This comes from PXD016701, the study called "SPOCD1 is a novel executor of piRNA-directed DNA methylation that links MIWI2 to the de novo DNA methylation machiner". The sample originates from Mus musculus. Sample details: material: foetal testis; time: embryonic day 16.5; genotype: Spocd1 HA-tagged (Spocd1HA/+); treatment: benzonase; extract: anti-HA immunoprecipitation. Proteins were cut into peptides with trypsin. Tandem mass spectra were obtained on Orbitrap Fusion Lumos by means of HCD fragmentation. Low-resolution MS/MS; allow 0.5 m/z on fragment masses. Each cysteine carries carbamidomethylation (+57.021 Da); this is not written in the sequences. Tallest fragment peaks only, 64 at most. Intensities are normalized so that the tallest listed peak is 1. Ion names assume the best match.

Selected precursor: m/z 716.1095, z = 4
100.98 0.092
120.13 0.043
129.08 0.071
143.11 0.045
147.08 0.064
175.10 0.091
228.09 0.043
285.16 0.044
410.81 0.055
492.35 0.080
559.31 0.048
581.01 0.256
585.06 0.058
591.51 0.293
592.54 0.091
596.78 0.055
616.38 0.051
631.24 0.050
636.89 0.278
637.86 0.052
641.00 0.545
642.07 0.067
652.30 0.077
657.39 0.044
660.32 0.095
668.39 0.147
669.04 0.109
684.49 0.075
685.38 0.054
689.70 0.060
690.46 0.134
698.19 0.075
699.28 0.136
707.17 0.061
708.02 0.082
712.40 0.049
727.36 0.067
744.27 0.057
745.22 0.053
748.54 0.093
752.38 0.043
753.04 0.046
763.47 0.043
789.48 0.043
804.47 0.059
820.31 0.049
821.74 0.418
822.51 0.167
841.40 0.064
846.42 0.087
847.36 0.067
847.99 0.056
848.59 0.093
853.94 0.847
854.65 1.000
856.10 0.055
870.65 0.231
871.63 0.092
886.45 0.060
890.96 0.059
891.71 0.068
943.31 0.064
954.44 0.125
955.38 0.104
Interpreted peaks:
660.32 y5
846.42 y6
492.35 y7 2+
591.51 y9 2+
748.54 y12 2+
870.65 y14 2+
581.01 y14 3+
636.89 y16 3+
853.94 y22 3+
147.08 a2
175.10 y1 or b2
821.74 y21 3+ or y13 2+
954.44 b9 or y16 2+
120.13 imm(F)
Best candidate: SSQPPADRDPAPFKADPTHWCLLVR (confident)
Chemical formula: C127H193N37O37S; Precursor error: +0.4 ppm; Explained intensity: 38%; Backbone bonds with an ion: 8 of 24; Protein: Cleavage and polyadenylation specificity factor subunit 1 (Cpsf1, Q9EPU4); Observed mass: 2860.409 Da